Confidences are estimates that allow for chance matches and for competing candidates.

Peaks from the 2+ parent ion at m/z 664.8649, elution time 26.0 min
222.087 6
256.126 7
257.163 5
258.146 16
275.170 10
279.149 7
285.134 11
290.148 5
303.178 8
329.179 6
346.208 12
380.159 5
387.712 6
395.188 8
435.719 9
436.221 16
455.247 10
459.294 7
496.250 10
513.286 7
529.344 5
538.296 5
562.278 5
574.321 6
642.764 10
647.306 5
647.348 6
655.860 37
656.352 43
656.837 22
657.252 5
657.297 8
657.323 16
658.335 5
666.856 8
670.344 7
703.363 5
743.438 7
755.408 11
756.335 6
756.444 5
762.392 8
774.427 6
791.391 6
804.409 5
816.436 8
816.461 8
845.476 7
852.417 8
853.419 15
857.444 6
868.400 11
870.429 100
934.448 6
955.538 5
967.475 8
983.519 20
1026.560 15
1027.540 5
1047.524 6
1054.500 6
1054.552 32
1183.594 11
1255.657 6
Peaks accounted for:
258.146  y(2)-NH3
275.170  y(2)
279.149  y(5)-NH3(2+)
329.179  y(3)-NH3
346.208  y(3)
435.719  b(7)(2+)
459.294  y(4)
496.250  b(4)-NH3
513.286  b(4)
574.321  y(5)
655.860  p-H2O(2+)
656.352  p-NH3(2+)
703.363  y(6)
755.408  b(6)
816.436  y(7)
852.417  b(7)-H2O
853.419  b(7)-NH3
870.429  b(7)
983.519  b(8)
1026.560  y(9)-H2O
1027.540  y(9)-NH3
1054.552  b(9)
Putative peptide: QREVLEDIAQK [high, 99%]
Modifications: none
Formula: C56H97N17O20
Calculated mass: 1327.7096 Da
Backbone bonds with an ion: 6 of 10
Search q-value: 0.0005
Residues whose order the peaks leave open: Q1-V4, Q10-K11

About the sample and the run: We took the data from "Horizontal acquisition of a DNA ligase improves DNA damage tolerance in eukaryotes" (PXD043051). The specimen is from Adineta vaga. Experimental condition: material: whole animal soluble protein extract. Peptides were generated by digestion with trypsin. The peptides were measured on timsTOF Pro.